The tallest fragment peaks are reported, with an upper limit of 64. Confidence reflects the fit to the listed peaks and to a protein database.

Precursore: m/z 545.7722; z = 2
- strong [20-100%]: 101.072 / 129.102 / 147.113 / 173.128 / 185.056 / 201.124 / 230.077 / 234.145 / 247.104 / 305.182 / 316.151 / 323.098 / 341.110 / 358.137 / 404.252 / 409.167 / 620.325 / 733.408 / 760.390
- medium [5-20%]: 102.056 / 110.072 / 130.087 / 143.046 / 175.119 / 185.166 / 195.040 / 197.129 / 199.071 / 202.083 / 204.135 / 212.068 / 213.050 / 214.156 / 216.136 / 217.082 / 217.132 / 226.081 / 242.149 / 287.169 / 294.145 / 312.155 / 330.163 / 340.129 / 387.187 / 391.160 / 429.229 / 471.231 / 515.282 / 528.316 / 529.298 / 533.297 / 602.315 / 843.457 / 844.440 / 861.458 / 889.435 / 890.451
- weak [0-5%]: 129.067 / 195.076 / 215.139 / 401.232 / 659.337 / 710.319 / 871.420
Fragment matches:
| m/z | ion |
|---|---|
| 147.113 | y1+ +K |
| 234.145 | y2+ +S |
| 305.182 | y3+ +A |
| 404.252 | y4+ +V |
| 533.297 | y5+ +E |
| 620.325 | y6+ +S |
| 733.408 | y7+ +L |
| 230.077 | b2+ +DN |
| 358.137 | b3+ +Q |
| 129.102 | y1-H2O+ |
| 130.087 | y1-NH3+ |
| 216.136 | y2-H2O+ |
| 287.169 | y3-H2O+ |
| 515.282 | y5-H2O+ |
| 602.315 | y6-H2O+ |
| 843.457 | y8-H2O+ |
| 844.440 | y8-NH3+ |
| 212.068 | b2-H2O+ |
| 213.050 | b2-NH3+ |
| 340.129 | b3-H2O+ |
| 341.110 | b3-NH3+ |
| 202.083 | a2+ |
| 173.128 | int LS-CO |
| 199.071 | int SE-H2O |
| 201.124 | int LS |
| 214.156 | int QL-CO |
| 217.082 | int SE |
| 242.149 | int QL |
| 316.151 | int SEV |
| 387.187 | int SEVA |
| 101.072 | immonium Q |
| 102.056 | immonium E |
Assignment: DNQLSEVASK
Probability: 0.99
PTMs: none; Calculated mass: 1089.5302 Da; Bond coverage: 8 of 9; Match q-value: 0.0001; Protein match: Nucleolar and coiled-body phosphoprotein 1 (Nolc1, P41777); Residues: 24-33; Precursor neutral mass: 1089.530 Da

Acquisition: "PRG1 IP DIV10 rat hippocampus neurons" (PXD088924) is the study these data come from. The sample analysed here came from Rattus norvegicus. Sample details: material: primary hippocampal neurons, immunoprecipitate; time: 10 days in vitro. Digestion of the proteins employed trypsin. The data come from Q Exactive HF-X. Fragments with a clear isotope pattern were recalculated as singly charged ions.